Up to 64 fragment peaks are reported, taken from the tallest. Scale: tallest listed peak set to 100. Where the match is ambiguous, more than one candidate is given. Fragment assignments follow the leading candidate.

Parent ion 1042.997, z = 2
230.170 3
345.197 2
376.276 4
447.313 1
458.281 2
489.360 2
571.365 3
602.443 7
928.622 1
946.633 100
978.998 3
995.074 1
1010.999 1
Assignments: y1+ +K[TMT6plex] 376.276, y2+ +A 447.313, parent-CH4SO++ 1010.999, tag ion 230.170
ID: [TMT6plex]-M[Oxidation]ANDIM[Oxidation]DNIDEDAK[TMT6plex]
Confidence: weak
Runners-up: none

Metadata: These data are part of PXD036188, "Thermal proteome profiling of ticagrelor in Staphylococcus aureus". Sample from Staphylococcus aureus. Enzymatic digestion was performed using trypsin. The experiment used Q Exactive as its mass spectrometer.